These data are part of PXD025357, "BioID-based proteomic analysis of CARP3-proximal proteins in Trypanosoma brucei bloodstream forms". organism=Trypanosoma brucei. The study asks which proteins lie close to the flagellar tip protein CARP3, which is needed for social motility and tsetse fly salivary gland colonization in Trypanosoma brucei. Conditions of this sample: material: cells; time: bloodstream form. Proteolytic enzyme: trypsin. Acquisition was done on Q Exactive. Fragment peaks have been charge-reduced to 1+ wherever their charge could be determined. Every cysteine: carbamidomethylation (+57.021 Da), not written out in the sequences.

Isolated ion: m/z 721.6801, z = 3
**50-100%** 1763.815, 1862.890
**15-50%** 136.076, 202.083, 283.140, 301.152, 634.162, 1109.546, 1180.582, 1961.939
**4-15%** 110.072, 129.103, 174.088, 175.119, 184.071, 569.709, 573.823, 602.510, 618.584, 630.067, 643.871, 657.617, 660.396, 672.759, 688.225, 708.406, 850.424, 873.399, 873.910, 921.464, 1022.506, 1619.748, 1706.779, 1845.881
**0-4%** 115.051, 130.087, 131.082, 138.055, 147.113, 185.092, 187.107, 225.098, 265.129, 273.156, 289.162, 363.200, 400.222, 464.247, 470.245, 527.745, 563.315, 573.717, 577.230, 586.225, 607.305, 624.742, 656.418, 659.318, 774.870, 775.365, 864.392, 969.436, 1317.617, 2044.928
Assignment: NSVVGSASGSHASTAGETVTSTR
Probability: 0.99
Formula: C85H143N29O37
Bond coverage: 16 of 22
From protein: DNA-directed RNA polymerase subunit beta (Tb11.03.0450, Q387I8)
Position in protein: 5-27
Protein's organism: Trypanosoma brucei
Peaks accounted for:
immonium H	110.07
a(2)	174.09
y(1)	175.12
b(2)-H2O	184.07
int SV	187.11
b(2)	202.08
int SH	225.10
a(3)	273.16
b(3)-H2O	283.14
b(3)	301.15
y(3)	363.20
b(4)	400.22
y(4)	464.25
b(12)++	527.75
y(5)	563.32
y(13)++	659.32
y(16)++	774.87
y(16)++ iso1	775.37
y(8)	850.42
y(19)-H2O++	873.40
y(19)-NH3++	873.91
y(9)	921.46
y(10)	1022.51
y(11)	1109.55
y(12)	1180.58
y(13)	1317.62
y(17)	1619.75
y(18)	1706.78
y(19)	1763.82
y(20)-NH3	1845.88
y(20)	1862.89
y(21)	1961.94